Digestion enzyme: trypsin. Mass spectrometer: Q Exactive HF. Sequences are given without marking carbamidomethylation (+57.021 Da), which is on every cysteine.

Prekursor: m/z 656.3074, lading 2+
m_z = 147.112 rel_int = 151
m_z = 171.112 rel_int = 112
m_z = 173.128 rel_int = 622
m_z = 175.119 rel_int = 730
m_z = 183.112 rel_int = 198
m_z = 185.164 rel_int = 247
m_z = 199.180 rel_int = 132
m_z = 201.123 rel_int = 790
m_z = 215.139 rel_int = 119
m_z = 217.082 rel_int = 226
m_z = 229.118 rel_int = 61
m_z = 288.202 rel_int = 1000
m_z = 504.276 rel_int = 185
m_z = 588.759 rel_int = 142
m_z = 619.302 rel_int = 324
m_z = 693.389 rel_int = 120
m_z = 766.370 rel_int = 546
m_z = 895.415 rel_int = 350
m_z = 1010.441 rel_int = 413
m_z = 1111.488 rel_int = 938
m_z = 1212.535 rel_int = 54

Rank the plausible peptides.
VTTDEFDTDLR
Probability: 99%

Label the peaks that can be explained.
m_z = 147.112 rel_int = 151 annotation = ?
m_z = 171.112 rel_int = 112 annotation = ?
m_z = 173.128 rel_int = 622 annotation = a2
m_z = 175.119 rel_int = 730 annotation = y1
m_z = 183.112 rel_int = 198 annotation = b2-H2O
m_z = 185.164 rel_int = 247 annotation = ?
m_z = 199.180 rel_int = 132 annotation = ?
m_z = 201.123 rel_int = 790 annotation = b2
m_z = 215.139 rel_int = 119 annotation = ?
m_z = 217.082 rel_int = 226 annotation = int(TD)
m_z = 229.118 rel_int = 61 annotation = int(DL)
m_z = 288.202 rel_int = 1000 annotation = y2
m_z = 504.276 rel_int = 185 annotation = y4
m_z = 588.759 rel_int = 142 annotation = ?
m_z = 619.302 rel_int = 324 annotation = y5
m_z = 693.389 rel_int = 120 annotation = ?
m_z = 766.370 rel_int = 546 annotation = y6
m_z = 895.415 rel_int = 350 annotation = y7
m_z = 1010.441 rel_int = 413 annotation = y8
m_z = 1111.488 rel_int = 938 annotation = y9
m_z = 1212.535 rel_int = 54 annotation = y10

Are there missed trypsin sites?
The peptide contains none.